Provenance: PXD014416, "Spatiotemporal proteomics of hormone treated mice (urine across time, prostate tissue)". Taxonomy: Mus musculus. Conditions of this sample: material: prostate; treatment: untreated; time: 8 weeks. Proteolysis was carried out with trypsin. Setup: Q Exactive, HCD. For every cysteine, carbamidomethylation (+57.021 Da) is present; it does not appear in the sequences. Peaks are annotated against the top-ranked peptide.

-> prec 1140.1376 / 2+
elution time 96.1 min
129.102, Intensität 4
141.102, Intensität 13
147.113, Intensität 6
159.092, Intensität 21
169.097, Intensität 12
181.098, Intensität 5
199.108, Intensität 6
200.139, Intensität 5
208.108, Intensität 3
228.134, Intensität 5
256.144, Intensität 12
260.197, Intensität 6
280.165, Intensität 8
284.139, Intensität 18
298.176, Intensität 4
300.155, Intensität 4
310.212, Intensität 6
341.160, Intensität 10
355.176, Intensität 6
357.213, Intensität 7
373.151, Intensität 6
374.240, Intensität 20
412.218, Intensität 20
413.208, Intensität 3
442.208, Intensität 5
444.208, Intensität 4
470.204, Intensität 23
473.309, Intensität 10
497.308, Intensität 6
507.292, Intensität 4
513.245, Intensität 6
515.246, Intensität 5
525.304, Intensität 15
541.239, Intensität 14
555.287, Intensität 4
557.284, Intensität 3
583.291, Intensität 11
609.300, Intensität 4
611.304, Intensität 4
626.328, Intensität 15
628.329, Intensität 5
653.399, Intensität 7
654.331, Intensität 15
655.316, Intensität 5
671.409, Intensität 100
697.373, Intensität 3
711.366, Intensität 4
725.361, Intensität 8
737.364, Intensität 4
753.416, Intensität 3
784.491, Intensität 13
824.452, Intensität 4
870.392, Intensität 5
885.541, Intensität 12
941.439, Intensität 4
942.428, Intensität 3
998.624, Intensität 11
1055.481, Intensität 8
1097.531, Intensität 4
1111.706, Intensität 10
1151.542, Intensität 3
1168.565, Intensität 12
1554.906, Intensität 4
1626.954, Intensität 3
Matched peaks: y1-H2O 129.10 | a2 141.10 | y1 147.11 | immonium W 159.09 | b2 169.10 | int PT-H2O 181.10 | int PT 199.11 | int NI-CO 200.14 | int NI 228.13 | int PW-CO 256.14 | y2 260.20 | int PTV-H2O 280.17 | int PW 284.14 | int PTV 298.18 | int GEL 300.16 | int PWG 341.16 | b3 355.18 | y3-NH3 357.21 | int WGE 373.15 | y3 374.24 | int PTVN 412.22 | int TDNI 444.21 | int PWGE 470.20 | y4 473.31 | a5 513.25 | int PTVNL 525.30 | b5 541.24 | int PWGEL 583.29 | a6 626.33 | y6-H2O 653.40 | b6 654.33 | y6 671.41 | b7 725.36 | y7 784.49 | y8 885.54 | b9 941.44 | y9 998.62 | b10 1055.48 | y10 1111.71 | b11-NH3 1151.54 | b11 1168.57 | y14 1554.91
Possible peptides: {"APWGELATDNIILTIPTVNLK": "almost certain"}
Modifications: none; Chemical formula: C105H171N25O31; Calculated monoisotopic mass: 2278.2573 Da; Precursor error: +1.5 ppm; Bond coverage: 16 of 20; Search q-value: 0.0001; Source protein: TRPM8 channel-associated factor 3 (Tcaf3, Q6QR59); Location: 650-670; Observed mass: 2278.261 Da; Residues whose order the peaks leave open: A1-P2, G4-E5, T8-D9, P16-T17